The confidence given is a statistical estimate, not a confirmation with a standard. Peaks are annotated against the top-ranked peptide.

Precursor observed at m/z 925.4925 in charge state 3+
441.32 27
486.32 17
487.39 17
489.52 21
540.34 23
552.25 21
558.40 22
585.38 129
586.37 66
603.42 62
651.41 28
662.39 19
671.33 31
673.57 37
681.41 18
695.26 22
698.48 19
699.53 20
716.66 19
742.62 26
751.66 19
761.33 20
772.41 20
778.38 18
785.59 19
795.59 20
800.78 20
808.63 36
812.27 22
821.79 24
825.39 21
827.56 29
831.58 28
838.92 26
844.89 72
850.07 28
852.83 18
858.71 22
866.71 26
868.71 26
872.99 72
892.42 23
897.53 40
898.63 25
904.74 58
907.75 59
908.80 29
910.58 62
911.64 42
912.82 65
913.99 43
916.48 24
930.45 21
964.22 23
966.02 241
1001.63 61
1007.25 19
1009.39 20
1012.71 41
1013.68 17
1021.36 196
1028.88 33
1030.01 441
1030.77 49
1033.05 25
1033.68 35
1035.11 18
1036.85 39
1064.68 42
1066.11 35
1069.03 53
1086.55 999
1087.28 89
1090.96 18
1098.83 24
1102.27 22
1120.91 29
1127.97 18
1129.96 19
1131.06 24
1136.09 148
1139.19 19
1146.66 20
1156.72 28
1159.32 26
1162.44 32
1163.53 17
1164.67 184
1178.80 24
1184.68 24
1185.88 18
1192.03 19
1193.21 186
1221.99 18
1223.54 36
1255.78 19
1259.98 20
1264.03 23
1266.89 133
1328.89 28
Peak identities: 489.52 y4, 585.38 b5-H2O, 586.37 b5-H2O 13C, 603.42 b5, 966.02 y18^2, 1012.71 b9-H2O, 1013.68 b9-H2O 13C, 1021.36 y19-H2O^2, 1030.01 y19^2, 1033.68 y9, 1136.09 y21^2, 1193.21 b22^2 or y22^2, 1266.89 y23^2
Matches:
1. ELFNVIQADEIGADIITC(cam)PADVVK(+8)K(+8)	0.99
Precursor mass error: +0.5 ppm; Explained intensity: 32%; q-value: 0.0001; From protein: Transaldolase (NWMN_1672, A0A0H3K955)

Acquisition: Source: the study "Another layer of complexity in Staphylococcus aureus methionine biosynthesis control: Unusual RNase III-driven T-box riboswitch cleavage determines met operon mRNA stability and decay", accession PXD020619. The sample derives from Staphylococcus aureus subsp. aureus str. Newman. Enzyme used for proteolysis: trypsin. Acquired with CID fragmentation. Low-resolution MS/MS; allow 0.5 m/z on fragment masses.